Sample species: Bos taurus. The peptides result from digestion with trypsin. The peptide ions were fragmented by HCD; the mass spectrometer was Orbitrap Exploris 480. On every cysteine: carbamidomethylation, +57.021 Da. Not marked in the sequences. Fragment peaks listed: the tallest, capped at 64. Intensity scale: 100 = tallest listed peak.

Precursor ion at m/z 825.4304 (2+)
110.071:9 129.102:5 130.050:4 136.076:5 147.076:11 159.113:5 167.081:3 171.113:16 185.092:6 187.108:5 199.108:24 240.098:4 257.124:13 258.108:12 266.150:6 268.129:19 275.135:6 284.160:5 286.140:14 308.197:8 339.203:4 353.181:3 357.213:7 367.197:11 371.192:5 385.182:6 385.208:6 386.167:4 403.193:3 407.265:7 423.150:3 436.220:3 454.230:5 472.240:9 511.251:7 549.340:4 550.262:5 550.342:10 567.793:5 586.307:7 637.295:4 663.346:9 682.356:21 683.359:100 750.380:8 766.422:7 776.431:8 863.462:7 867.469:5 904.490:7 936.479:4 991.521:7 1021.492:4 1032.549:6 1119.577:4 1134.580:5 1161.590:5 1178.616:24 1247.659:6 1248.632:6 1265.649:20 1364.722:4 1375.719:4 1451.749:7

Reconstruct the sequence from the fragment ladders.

The neutral mass is 1648.846 Da for the 2+ precursor at m/z 825.4304.

The y-ion series, read from the C-terminus, with a start of 19.018 (water plus a proton):
y1 147.076: +128.058 = Q
y2 275.135: +128.059 = Q
y3 403.193: +128.058 = Q
y? 766.422: +363.229 = a gap that this step does not resolve
y? 867.469: +101.047 = T
y? 1178.616: +311.147 = a gap that this step does not resolve
y? 1265.649: +87.033 = S
y? 1364.722: +99.073 = V
y? 1451.749: +87.027 = S
Gap from the last y ion to MH+: 198.10 = a gap consistent with P + T

b ladder (N-terminus first), start = proton (1.007):
b2 199.108: +198.101 = a gap consistent with P + T
b3 286.140: +87.032 = S
b4 385.208: +99.068 = V
b5 472.240: +87.032 = S
b? 1021.492: +549.252 = a gap that this step does not resolve
b? 1134.580: +113.088 = L/I
b? 1247.659: +113.079 = L/I
b? 1375.719: +128.060 = Q
Difference between MH+ less water and the last b ion: 256.12 = tentatively Q + Q

Between the cleavages of b 1021.492 and y 766.422, by the precursor mass: 137.05 = H

Together the steps give <198.101>SVS<311.147>THLLQQQ, with each open stretch written as its mass. L stands for leucine or isoleucine, which have the same mass.

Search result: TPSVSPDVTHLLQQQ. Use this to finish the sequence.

198.101 Da is TP, whose residues add up to 198.100.
311.147 Da is PDV, whose residues add up to 311.148.
The whole peptide comes to 1648.842 Da, against 1648.846 measured.

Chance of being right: 99%
Peak labels:
110.071	Imm-H
130.050	y1-NH3
147.076	y1
159.113	SV-CO internal
167.081	PS-H2O internal
171.113	a2
185.092	PS internal
187.108	SV internal
199.108	b2
257.124	y2-H2O
258.108	y2-NH3
266.150	PSV-H2O internal
268.129	b3-H2O
275.135	y2
284.160	PSV internal
286.140	b3
357.213	a4
367.197	b4-H2O
371.192	PSVS internal
385.182	y3-H2O
385.208	b4
386.167	y3-NH3
403.193	y3
454.230	b5-H2O
472.240	b5
511.251	b10++
550.262	PDVTH internal
567.793	b11++
663.346	PDVTHL internal
766.422	y6
867.469	y7
1021.492	b10
1134.580	b11
1161.590	y10-NH3
1178.616	y10
1247.659	b12
1248.632	y11-NH3
1265.649	y11
1364.722	y12
1375.719	b13
1451.749	y13